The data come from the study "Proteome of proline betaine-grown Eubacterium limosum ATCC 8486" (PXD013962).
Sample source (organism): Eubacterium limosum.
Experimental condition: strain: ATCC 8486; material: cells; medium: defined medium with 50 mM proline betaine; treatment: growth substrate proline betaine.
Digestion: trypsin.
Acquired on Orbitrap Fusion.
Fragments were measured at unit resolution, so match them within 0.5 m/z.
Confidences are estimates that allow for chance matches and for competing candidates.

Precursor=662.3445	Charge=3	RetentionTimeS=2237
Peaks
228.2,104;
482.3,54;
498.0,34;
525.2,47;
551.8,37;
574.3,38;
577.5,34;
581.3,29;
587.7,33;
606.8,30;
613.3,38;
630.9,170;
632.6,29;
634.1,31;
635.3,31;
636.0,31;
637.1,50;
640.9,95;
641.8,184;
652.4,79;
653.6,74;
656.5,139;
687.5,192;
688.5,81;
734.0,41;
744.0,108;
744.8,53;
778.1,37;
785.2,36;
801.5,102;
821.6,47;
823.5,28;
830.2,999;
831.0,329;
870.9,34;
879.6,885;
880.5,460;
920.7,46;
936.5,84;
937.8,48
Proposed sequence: LNVGDLLIVSIDHSC(+57.02)AMK
Reliability: 60%
Could also be: LNVGDLLIVAIDHSC(+57.02)AM(+15.99)K (confidence 30%)
The fragments do not clearly separate these candidates.
Neutral mass: 1984.012 Da
Explained peaks under the best match: 574.3 -> y10^2+; 630.9 -> y11^2+; 687.5 -> y12^2+; 744.0 -> y13^2+; 801.5 -> y14^2+; 830.2 -> y15^2+; 879.6 -> y16^2+; 936.5 -> y17^2+; 228.2 -> b2; 482.3 -> b5-17; 656.5 -> precursor-18^3+